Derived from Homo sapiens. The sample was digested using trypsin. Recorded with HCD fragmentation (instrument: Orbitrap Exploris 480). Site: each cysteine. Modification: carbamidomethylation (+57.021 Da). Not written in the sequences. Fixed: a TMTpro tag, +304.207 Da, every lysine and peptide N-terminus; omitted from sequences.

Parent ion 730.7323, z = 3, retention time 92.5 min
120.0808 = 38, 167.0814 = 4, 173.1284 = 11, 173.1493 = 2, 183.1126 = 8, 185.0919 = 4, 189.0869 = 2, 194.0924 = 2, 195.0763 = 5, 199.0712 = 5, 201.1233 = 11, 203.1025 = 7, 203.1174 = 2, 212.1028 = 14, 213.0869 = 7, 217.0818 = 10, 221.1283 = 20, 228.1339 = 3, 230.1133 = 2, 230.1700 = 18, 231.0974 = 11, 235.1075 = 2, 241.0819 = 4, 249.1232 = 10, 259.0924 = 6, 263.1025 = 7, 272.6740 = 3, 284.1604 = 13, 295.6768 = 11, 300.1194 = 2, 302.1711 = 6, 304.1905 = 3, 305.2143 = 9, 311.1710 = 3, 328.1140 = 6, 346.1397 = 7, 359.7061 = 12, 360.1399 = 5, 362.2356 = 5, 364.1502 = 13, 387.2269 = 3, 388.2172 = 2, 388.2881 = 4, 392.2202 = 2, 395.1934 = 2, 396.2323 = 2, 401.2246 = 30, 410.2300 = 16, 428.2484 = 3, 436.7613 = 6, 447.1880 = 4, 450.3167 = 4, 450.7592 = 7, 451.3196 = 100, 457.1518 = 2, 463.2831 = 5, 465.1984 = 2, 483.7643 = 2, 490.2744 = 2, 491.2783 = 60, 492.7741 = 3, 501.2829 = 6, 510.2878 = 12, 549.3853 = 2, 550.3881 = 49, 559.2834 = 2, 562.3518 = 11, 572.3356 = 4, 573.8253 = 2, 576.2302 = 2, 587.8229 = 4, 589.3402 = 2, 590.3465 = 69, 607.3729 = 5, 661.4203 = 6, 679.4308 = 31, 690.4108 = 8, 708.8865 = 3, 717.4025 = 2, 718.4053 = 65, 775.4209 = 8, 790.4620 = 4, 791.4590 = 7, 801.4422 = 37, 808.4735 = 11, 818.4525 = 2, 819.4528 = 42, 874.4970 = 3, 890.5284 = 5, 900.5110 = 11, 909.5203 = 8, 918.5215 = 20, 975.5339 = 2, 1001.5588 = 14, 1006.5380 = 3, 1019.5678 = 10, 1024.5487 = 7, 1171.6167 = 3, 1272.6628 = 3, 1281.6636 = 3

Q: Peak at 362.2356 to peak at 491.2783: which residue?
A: A gap of 129.0427 fits glutamate (E), residue mass 129.0426.

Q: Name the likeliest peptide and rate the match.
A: GEVQTVTFDTEEVK
P(correct): 99%

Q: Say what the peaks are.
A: y1 451.32; b3 590.35; b4 718.41; b2 491.28; y2 550.39; b5 819.45; immonium F 120.08; b5-H2O 801.44; y3 679.43; int TF-CO 221.13; b6 918.52; int QT-H2O 212.10; b7-H2O 1001.56; int TVT-H2O 284.16; int TFD 364.15; b6-H2O 900.51; y4 808.47; int TV 201.12; int TV-CO 173.13; int TE 231.10; a3 562.35; int TF 249.12; int DT 217.08; b7 1019.57; intact tag 305.21; y5 909.52; a4 690.41; int TV-H2O 183.11; int TFD-H2O 346.14; int FD 263.10; y6 1024.55; int TE-H2O 213.09; a5 791.46; int TE-CO 203.10; int EE 259.09; int TVT 302.17; y3-H2O 661.42; int DT-H2O 199.07; int TEE 360.14; b1 362.24; a2 463.28; a6 890.53; int EE-H2O 241.08; b3-H2O 572.34; y4-H2O 790.46; y6-H2O 1006.54; int VQTV 428.25; y8 1272.66; y7 1171.62; b9 1281.66; int VQ 228.13; int TFDT 465.20; int FD-CO 235.11; int QT 230.11; int DT-CO 189.09